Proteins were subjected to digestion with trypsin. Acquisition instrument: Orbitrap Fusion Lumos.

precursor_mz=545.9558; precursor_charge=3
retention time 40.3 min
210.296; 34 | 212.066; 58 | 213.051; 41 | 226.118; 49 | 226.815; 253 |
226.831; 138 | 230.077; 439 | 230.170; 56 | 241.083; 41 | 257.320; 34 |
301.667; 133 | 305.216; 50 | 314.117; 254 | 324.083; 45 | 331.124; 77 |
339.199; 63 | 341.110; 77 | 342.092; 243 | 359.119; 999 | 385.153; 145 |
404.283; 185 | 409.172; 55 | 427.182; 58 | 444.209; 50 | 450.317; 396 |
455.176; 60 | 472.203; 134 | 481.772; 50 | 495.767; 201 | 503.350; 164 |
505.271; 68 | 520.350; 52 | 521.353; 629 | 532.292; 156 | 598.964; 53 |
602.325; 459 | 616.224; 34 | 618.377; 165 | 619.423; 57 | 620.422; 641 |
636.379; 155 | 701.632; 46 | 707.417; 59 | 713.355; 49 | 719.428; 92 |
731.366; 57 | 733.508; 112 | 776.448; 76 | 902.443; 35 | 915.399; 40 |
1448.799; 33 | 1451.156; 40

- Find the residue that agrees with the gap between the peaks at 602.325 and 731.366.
  Gap of 129.041 observed, consistent with residue mass 129.043 for glutamate (E).

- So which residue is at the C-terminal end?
  That is arginine (R).

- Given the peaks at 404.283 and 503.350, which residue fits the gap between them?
  The peaks are 99.067 apart, matching valine (V) with residue mass 99.068.

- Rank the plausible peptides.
  [+304.2071]-VVDTGEEPQTTR (0.99)

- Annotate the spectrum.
  y5 at 602.325 | b1 at 404.283 | b3 at 618.377 | b2 at 503.350 | y5^2+ at 301.667 | b4 at 719.428 | b5 at 776.448 | y4 at 505.271 | y6 at 731.366 | whole tag at 305.216 | y6-H2O at 713.355

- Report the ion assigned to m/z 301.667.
  m/z 301.667 represents y5^2+, namely the last 5 residues (PQTTR), charge 2+.

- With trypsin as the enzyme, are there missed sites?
  No missed cleavages.

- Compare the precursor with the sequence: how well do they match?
  The calculated m/z equals 545.9551; accordingly, the error equals +1.2 ppm.

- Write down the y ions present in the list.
  y4, y5 and y6.